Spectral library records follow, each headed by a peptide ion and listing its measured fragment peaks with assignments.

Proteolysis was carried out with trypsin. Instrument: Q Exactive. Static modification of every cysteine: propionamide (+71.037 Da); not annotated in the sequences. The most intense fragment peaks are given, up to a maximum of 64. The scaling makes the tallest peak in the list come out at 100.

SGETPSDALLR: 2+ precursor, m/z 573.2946
mz:102.055 int:17 <immonium E> / mz:110.072 int:6 / mz:117.066 int:6 <a(2)> / mz:120.066 int:2
mz:120.081 int:9 / mz:129.102 int:8 / mz:130.050 int:5 / mz:130.086 int:4
mz:136.076 int:5 / mz:143.118 int:3 / mz:145.061 int:22 <b(2)> / mz:147.113 int:5
mz:157.097 int:2 <PS-CO internal> / mz:159.076 int:3 <GE-CO internal> / mz:167.081 int:3 <PS-H2O internal> / mz:169.133 int:3
mz:171.113 int:4 / mz:173.129 int:4 / mz:175.119 int:17 <y(1)> / mz:185.092 int:8 <PS internal>
mz:185.165 int:6 / mz:187.072 int:10 <GE internal> / mz:197.128 int:3 / mz:199.180 int:2
mz:201.124 int:4 / mz:213.087 int:11 <ET-H2O internal> / mz:213.160 int:3 / mz:218.582 int:5
mz:219.149 int:2 / mz:228.134 int:6 / mz:229.118 int:3 / mz:229.155 int:2
mz:231.097 int:12 <ET internal> / mz:246.109 int:5 <a(3)> / mz:256.093 int:4 <b(3)-H2O> / mz:260.196 int:3
mz:274.103 int:29 <b(3)> / mz:288.120 int:7 <GET internal> / mz:288.202 int:4 <y(2)> / mz:300.119 int:3 <PSD internal>
mz:329.145 int:4 / mz:357.138 int:5 <b(4)-H2O> / mz:371.157 int:3 <PSDA internal> / mz:375.151 int:8 <b(4)>
mz:386.222 int:24 <y(7)²⁺> / mz:401.290 int:3 <y(3)> / mz:427.742 int:4 <y(8)-H2O²⁺> / mz:436.745 int:4 <y(8)²⁺>
mz:472.325 int:19 <y(4)> / mz:483.256 int:3 / mz:484.239 int:3 <PSDAL internal> / mz:555.283 int:3
mz:564.288 int:4 <precursor-H2O²⁺> / mz:587.352 int:7 <y(5)> / mz:589.293 int:2 / mz:674.384 int:22 <y(6)>
mz:753.423 int:3 <y(7)-H2O> / mz:754.412 int:3 <y(7)-NH3> / mz:771.436 int:100 <y(7)> / mz:828.456 int:4
mz:872.486 int:16 <y(8)> / mz:930.504 int:2 / mz:935.424 int:4 / mz:1001.518 int:2 <y(9)>
Conf.: 99%

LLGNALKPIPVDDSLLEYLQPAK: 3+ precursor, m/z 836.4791
mz:101.071 int:8 <immonium Q> / mz:110.072 int:11 / mz:120.081 int:20 / mz:129.102 int:34 <y(1)-H2O>
mz:130.087 int:10 <y(1)-NH3> / mz:131.118 int:12 / mz:136.076 int:36 <immonium Y> / mz:147.113 int:25 <y(1)>
mz:169.097 int:11 <PA internal> / mz:169.134 int:14 <PV-CO internal> / mz:175.119 int:12 / mz:183.150 int:13 <PI-CO internal>
mz:185.165 int:15 / mz:197.129 int:14 <PV internal> / mz:199.181 int:59 <a(2)> / mz:211.144 int:8 <PI internal>
mz:213.087 int:16 / mz:213.160 int:23 / mz:215.140 int:9 <LE-CO internal> / mz:218.151 int:12 <y(2)>
mz:227.176 int:26 <b(2)> / mz:235.145 int:31 / mz:242.150 int:17 <LQ internal> / mz:243.109 int:17 <GNA internal>
mz:243.134 int:13 <LE internal> / mz:263.139 int:23 / mz:312.156 int:33 <PVD internal> / mz:315.203 int:100 <y(3)>
mz:339.239 int:8 <LKP internal> / mz:356.192 int:14 <LGNA internal> / mz:406.198 int:11 <LEY internal> / mz:425.251 int:20 <y(4)-H2O>
mz:426.236 int:26 <y(4)-NH3> / mz:427.183 int:19 <PVDD internal> / mz:443.260 int:12 <y(4)> / mz:452.251 int:11 <b(5)-NH3>
mz:469.278 int:13 <b(5)> / mz:496.202 int:11 / mz:514.215 int:8 <PVDDS internal> / mz:556.348 int:12 <y(5)>
mz:582.362 int:8 <b(6)> / mz:680.354 int:41 / mz:694.430 int:12 / mz:708.401 int:12 <b(14)-H2O²⁺>
mz:708.894 int:8 <b(14)-NH3²⁺> / mz:717.407 int:10 <b(14)²⁺> / mz:719.411 int:28 <y(6)> / mz:759.389 int:8
mz:848.454 int:40 <y(7)> / mz:859.902 int:8 / mz:920.594 int:35 <b(9)> / mz:939.338 int:10
mz:961.537 int:45 <y(8)> / mz:990.512 int:11 / mz:1019.535 int:16 / mz:1052.427 int:8
mz:1118.598 int:12 / mz:1120.595 int:9 / mz:1141.639 int:8 / mz:1296.501 int:14
mz:1359.716 int:10 / mz:1391.710 int:9 <y(12)> / mz:1409.585 int:14 / mz:1429.751 int:17
Conf.: 99%

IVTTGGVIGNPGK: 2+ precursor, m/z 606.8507
mz:101.071 int:10 / mz:102.055 int:10 / mz:110.072 int:44 / mz:120.081 int:18
mz:129.103 int:33 <y(1)-H2O> / mz:130.087 int:21 <y(1)-NH3> / mz:136.076 int:20 / mz:147.113 int:29 <y(1)>
mz:150.058 int:11 / mz:157.097 int:7 <GV internal> / mz:159.092 int:9 / mz:169.097 int:9
mz:173.129 int:9 <VT-CO internal> / mz:175.121 int:39 / mz:185.092 int:17 <TT-H2O internal> / mz:185.165 int:100 <a(2)>
mz:187.108 int:13 <y(2)-NH3> / mz:201.123 int:13 <VT internal> / mz:203.103 int:9 <TT internal> / mz:204.135 int:11 <y(2)>
mz:212.103 int:7 <NP internal> / mz:213.087 int:52 / mz:213.160 int:52 <b(2)> / mz:215.102 int:8
mz:216.098 int:10 <TGG internal> / mz:223.156 int:13 / mz:247.111 int:9 / mz:251.150 int:9
mz:270.145 int:11 / mz:272.172 int:30 / mz:285.156 int:7 <IGN internal> / mz:290.147 int:9
mz:296.196 int:8 <b(3)-H2O> / mz:298.177 int:9 / mz:301.187 int:58 <y(3)> / mz:310.177 int:10
mz:314.213 int:7 / mz:315.167 int:9 <TGGV internal> / mz:321.120 int:7 / mz:339.129 int:10
mz:362.170 int:7 / mz:398.204 int:11 <y(4)-NH3> / mz:411.152 int:19 / mz:415.232 int:10 <y(4)>
mz:416.216 int:8 / mz:446.235 int:23 / mz:472.252 int:29 <y(5)> / mz:501.721 int:15
mz:507.257 int:12 / mz:574.298 int:13 / mz:585.337 int:33 <y(6)> / mz:671.308 int:10
mz:684.412 int:7 <y(7)> / mz:688.338 int:51 / mz:741.427 int:14 <y(8)> / mz:750.346 int:7
mz:772.436 int:9 / mz:798.449 int:45 <y(9)> / mz:801.426 int:10 / mz:829.419 int:8
mz:865.372 int:12 / mz:899.502 int:21 <y(10)> / mz:916.448 int:13 / mz:1000.544 int:54 <y(11)>
Conf.: 99%

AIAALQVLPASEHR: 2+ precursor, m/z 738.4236
mz:101.072 int:12 <immonium Q> / mz:102.056 int:6 <immonium E> / mz:104.053 int:13 / mz:110.072 int:12 <immonium H>
mz:120.081 int:21 / mz:129.066 int:8 / mz:129.103 int:21 / mz:130.087 int:7
mz:136.076 int:14 / mz:147.113 int:15 / mz:155.082 int:6 / mz:157.097 int:8
mz:157.134 int:44 <a(2)> / mz:169.097 int:7 <PA internal> / mz:175.119 int:28 <y(1)> / mz:185.129 int:56 <b(2)>
mz:197.129 int:5 / mz:200.103 int:14 / mz:201.124 int:6 / mz:211.144 int:11 <LP internal>
mz:215.140 int:8 / mz:217.082 int:10 <SE internal> / mz:226.156 int:5 / mz:228.135 int:7 <QV internal>
mz:242.150 int:38 <LQ internal> / mz:244.166 int:24 / mz:248.160 int:9 / mz:256.166 int:69 <b(3)>
mz:271.141 int:10 / mz:282.181 int:5 <LPA internal> / mz:284.162 int:7 / mz:285.192 int:7
mz:299.209 int:14 <a(4)> / mz:312.180 int:19 <y(2)> / mz:313.188 int:18 <ALQ internal> / mz:327.204 int:57 <b(4)>
mz:330.171 int:5 / mz:341.219 int:8 <LQV internal> / mz:355.162 int:8 / mz:369.251 int:6 <IAAL internal>
mz:384.223 int:8 <AALQ internal> / mz:412.295 int:5 <a(5)> / mz:440.289 int:12 <b(5)> / mz:455.255 int:6
mz:458.302 int:6 / mz:483.292 int:7 / mz:554.338 int:6 / mz:568.347 int:7 <b(6)>
mz:603.831 int:6 / mz:667.416 int:8 <b(7)> / mz:679.313 int:6 <y(6)-NH3> / mz:696.343 int:100 <y(6)>
mz:771.850 int:6 / mz:809.428 int:60 <y(7)> / mz:855.921 int:6 / mz:869.905 int:6
mz:908.497 int:45 <y(8)> / mz:1019.533 int:10 <y(9)-NH3> / mz:1036.555 int:48 <y(9)> / mz:1090.590 int:5
mz:1091.597 int:5 / mz:1149.640 int:21 <y(10)> / mz:1220.685 int:8 <y(11)> / mz:1291.711 int:7 <y(12)>
Conf.: 99%

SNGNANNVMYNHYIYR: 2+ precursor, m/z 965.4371
mz:110.072 int:14 <immonium H> / mz:129.103 int:11 / mz:136.076 int:12 <immonium Y> / mz:147.113 int:8
mz:175.119 int:62 <y(1)> / mz:187.109 int:10 / mz:202.082 int:13 <b(2)> / mz:213.160 int:13
mz:219.166 int:13 / mz:253.094 int:11 / mz:259.104 int:8 <b(3)> / mz:311.100 int:9
mz:338.182 int:28 <y(2)> / mz:356.120 int:20 <b(4)-NH3> / mz:373.148 int:8 <b(4)> / mz:387.199 int:100
mz:410.133 int:9 / mz:427.158 int:18 <b(5)-NH3> / mz:444.186 int:11 <b(5)> / mz:451.266 int:30 <y(3)>
mz:496.182 int:9 / mz:524.179 int:8 / mz:541.205 int:9 <b(6)-NH3> / mz:575.319 int:8
mz:614.331 int:33 <y(4)> / mz:621.194 int:9 / mz:638.217 int:13 / mz:655.241 int:14 <b(7)-NH3>
mz:693.364 int:11 / mz:712.365 int:20 / mz:737.298 int:9 / mz:745.852 int:14
mz:751.390 int:33 <y(5)> / mz:754.311 int:11 <b(8)-NH3> / mz:821.430 int:11 / mz:840.423 int:12
mz:865.430 int:40 <y(6)> / mz:874.499 int:10 / mz:883.419 int:34 / mz:885.419 int:61
mz:886.406 int:12 / mz:892.452 int:10 / mz:911.457 int:13 / mz:947.475 int:9
mz:948.418 int:17 / mz:956.930 int:14 <precursor-NH3²⁺> / mz:957.449 int:15 / mz:1028.496 int:51 <y(7)>
mz:1039.511 int:14 / mz:1110.554 int:12 / mz:1159.537 int:78 <y(8)> / mz:1169.533 int:11
mz:1170.520 int:10 / mz:1179.606 int:12 / mz:1219.598 int:10 / mz:1238.609 int:19
mz:1258.612 int:24 <y(9)> / mz:1353.650 int:18 / mz:1372.642 int:23 <y(10)> / mz:1373.654 int:23 <y(10) isotope>
mz:1486.694 int:23 <y(11)> / mz:1544.764 int:13 / mz:1557.729 int:11 <y(12)> / mz:1615.740 int:8
Conf.: 99%